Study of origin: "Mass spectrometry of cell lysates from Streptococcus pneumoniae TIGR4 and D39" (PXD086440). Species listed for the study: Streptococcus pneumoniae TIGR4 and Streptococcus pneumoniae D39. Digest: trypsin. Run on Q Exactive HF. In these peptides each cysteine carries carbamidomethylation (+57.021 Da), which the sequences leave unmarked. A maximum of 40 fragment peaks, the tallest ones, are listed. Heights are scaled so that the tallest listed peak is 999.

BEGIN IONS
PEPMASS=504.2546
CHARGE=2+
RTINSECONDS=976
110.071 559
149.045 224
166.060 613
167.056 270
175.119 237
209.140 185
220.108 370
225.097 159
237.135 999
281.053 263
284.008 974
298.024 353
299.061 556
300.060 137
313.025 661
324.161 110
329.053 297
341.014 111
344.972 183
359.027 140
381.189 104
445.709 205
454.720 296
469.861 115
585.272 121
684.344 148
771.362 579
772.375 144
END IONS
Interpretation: VHSVGHSER, probability 0.99
Molecular formula: C41H66N16O14; Precursor mass error: +0.2 ppm; Bonds covered: 5 of 8; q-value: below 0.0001; Species: Streptococcus pneumoniae; Observed mass: 1006.495 Da
Fragment annotation: 110.071 imm H | 175.119 y1 | 209.140 a2 | 237.135 b2 | 324.161 b3 | 381.189 HSVG internal | 445.709 y8-H2O²⁺ | 454.720 y8²⁺ | 585.272 y5 | 684.344 y6 | 771.362 y7